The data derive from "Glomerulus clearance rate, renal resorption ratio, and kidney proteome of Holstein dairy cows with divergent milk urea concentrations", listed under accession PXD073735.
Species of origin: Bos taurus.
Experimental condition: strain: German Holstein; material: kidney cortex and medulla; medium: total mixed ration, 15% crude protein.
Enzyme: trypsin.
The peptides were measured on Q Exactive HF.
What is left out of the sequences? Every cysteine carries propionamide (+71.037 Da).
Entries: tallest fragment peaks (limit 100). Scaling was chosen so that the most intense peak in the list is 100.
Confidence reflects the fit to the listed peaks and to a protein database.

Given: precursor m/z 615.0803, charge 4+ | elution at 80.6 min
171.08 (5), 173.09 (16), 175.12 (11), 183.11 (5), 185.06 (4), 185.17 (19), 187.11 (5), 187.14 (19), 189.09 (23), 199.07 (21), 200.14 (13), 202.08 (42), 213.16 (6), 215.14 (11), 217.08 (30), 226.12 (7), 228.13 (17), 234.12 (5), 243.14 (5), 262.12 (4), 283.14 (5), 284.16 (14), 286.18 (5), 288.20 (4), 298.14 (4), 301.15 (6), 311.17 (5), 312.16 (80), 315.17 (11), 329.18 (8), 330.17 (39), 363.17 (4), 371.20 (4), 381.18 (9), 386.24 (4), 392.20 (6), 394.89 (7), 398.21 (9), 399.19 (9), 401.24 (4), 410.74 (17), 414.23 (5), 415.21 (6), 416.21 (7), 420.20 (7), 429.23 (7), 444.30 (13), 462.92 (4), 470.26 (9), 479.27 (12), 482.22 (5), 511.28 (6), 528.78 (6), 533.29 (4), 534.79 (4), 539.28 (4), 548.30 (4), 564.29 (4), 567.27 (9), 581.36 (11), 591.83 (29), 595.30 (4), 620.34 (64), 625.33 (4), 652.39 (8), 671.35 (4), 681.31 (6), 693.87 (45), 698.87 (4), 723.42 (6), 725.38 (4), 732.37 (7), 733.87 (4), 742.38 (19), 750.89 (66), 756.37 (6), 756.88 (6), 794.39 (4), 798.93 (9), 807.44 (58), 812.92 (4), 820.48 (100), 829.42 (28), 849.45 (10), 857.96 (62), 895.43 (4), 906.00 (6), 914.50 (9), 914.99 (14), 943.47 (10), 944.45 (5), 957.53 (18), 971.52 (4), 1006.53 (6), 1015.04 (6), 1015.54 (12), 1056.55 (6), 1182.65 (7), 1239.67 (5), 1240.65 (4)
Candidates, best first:
#1 DTLVSNLTLNFGPQHPAAHGVLR (0.99)
PTMs: none; Molecular formula: C109H173N33O32; Calculated monoisotopic mass: 2456.2924 Da; Explained intensity: 77%
Marked peaks:
y1	175.12
int(LV-CO)	185.17
int(VS)	187.11
int(TL-CO)	187.14
a2	189.09
b2-H2O	199.07
int(NL-CO)	200.14
int(SN)	202.08
int(LV)	213.16
int(TL)	215.14
b2	217.08
int(PQ)	226.12
int(NL)	228.13
int(NF-CO)	234.12
int(NF)	262.12
int(GPQ)	283.14
y2	288.20
int(VSN)	301.15
int(NLT-H2O)	311.17
b3-H2O	312.16
int(SNL)	315.17
int(NLT)	329.18
b3	330.17
y11(3+)	394.89
a4	401.24
y8(2+)	410.74
int(LVSN)	414.23
int(SNLT)	416.21
int(GPQH)	420.20
b4	429.23
y4	444.30
y13(3+)	462.92
y9(2+)	479.27
int(PAAHGV)	533.29
y10-NH3(2+)	534.79
y11(2+)	591.83
y12(2+)	620.34
y6	652.39
y13(2+)	693.87
y7	723.42
b7-H2O	725.38
y14-NH3(2+)	742.38
y14(2+)	750.89
y15-NH3(2+)	798.93
y15(2+)	807.44
y8	820.48
y16-NH3(2+)	849.45
y16(2+)	857.96
y17(2+)	914.50
y17(2+) 13C	914.99
y18(2+)	971.52
y19-NH3(2+)	1006.53
y19(2+)	1015.04
y19(2+) 13C	1015.54
y11	1182.65
y12	1239.67